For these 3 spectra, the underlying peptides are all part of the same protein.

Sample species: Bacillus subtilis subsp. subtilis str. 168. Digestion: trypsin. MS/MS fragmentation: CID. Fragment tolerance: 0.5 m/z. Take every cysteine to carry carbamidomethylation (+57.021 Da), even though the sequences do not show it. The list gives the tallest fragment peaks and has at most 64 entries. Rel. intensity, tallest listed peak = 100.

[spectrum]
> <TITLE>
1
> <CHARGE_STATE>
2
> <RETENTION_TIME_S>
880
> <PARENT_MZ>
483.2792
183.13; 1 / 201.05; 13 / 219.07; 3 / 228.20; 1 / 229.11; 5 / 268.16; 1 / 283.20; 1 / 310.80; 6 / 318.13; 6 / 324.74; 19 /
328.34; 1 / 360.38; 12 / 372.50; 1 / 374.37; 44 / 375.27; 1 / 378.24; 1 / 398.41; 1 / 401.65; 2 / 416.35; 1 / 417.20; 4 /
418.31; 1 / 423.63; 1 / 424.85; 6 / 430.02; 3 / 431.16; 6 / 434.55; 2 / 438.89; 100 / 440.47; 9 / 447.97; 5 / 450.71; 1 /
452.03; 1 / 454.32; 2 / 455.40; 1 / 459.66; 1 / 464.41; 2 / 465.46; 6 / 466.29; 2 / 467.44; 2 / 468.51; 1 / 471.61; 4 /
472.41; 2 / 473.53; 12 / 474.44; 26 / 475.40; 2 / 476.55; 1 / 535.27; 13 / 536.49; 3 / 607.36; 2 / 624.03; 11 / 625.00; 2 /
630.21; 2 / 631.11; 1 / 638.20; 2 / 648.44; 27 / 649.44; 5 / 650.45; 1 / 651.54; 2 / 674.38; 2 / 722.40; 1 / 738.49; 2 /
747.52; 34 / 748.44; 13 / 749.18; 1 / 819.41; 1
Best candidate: ARIGHIVEA
Probability: 99%
Peak identities: 438.89 b(8)++ or y(8)-H2O++ | 374.37 b(7)++ | 747.52 b(7) | 648.44 b(6) | 474.44 p-H2O++ | 324.74 b(6)++ | 748.44 b(7) isotope | 201.05 y(2)-H2O | 535.27 b(5) | 431.16 y(4) | 318.13 y(3) | 649.44 b(6) isotope | 447.97 y(8)++ | 219.07 y(2)

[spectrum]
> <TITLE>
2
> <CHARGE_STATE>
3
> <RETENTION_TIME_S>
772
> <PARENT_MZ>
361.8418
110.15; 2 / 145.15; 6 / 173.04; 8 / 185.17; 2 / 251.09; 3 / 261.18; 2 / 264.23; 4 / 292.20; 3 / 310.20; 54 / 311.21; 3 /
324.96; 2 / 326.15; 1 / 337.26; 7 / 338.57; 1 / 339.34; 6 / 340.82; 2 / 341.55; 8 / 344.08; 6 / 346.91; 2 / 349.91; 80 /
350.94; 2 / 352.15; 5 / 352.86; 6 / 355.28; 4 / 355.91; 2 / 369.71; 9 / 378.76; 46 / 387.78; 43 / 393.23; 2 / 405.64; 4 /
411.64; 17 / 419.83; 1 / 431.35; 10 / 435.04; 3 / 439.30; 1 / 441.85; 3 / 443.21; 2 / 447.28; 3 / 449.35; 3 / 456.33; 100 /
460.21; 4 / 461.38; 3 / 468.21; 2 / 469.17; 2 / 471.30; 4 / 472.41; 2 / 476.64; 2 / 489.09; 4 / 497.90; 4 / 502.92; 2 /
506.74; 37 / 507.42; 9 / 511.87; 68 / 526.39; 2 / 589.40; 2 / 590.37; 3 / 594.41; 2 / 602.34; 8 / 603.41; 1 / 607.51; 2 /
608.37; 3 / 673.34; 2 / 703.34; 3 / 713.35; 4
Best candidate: ATTHFTDYK
Probability: 99%
Peak identities: 456.33 y(7)++ | 310.20 y(2) | 378.76 b(7)-H2O++ | 387.78 b(7)++ | 506.74 y(8)++ | 173.04 b(2) | 337.26 y(5)++ | 145.15 a(2) | 292.20 y(2)-H2O | 469.17 b(8)++ | 673.34 y(5)

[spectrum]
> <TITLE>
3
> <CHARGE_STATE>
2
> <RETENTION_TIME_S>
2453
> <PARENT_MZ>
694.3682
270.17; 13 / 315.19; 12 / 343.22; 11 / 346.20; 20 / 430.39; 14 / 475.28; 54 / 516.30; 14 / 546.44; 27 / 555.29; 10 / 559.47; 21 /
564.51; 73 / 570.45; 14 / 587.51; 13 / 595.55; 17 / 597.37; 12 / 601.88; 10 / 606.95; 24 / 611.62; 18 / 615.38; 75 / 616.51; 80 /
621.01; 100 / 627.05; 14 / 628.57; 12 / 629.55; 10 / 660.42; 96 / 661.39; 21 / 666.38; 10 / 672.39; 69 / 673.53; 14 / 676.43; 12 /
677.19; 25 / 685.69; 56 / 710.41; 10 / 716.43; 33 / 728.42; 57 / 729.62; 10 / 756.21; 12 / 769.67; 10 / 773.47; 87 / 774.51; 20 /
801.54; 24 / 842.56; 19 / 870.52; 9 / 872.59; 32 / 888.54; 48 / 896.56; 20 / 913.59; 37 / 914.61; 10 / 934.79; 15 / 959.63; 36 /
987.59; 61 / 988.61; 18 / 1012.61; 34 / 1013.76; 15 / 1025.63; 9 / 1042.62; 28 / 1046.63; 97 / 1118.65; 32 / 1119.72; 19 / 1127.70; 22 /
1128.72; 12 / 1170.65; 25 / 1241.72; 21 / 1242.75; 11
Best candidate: GVIMDVINAEQAK
Probability: 99%
Peak identities: 660.42 y(6) | 773.47 y(7) | 616.51 y(11)++ | 615.38 b(6) | 987.59 y(9) | 728.42 b(7) | 685.69 p-H2O++ | 475.28 y(4) | 913.59 b(9) | 872.59 y(8) | 1118.65 y(10) | 1042.62 b(10) | 546.44 y(5) | 1170.65 b(11) | 1241.72 b(12) | 661.39 y(6) isotope | 774.51 y(7) isotope | 346.20 y(3) | 896.56 b(9)-NH3 | 1119.72 y(10) isotope | 842.56 b(8) | 988.61 y(9) isotope | 516.30 b(5) | 270.17 b(3) | 597.37 b(6)-H2O | 1242.75 b(12) isotope | 914.61 b(9) isotope | 710.41 b(7)-H2O | 1025.63 b(10)-NH3

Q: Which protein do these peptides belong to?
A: Pyridoxal 5'-phosphate synthase subunit PdxS (pdxS, P37527).

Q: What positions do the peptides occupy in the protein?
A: GVIMDVINAEQAK (20-32), ARIGHIVEA (82-90), ATTHFTDYK (254-262).

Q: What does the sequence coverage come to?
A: Coverage: 31 of 294 residues, 11%.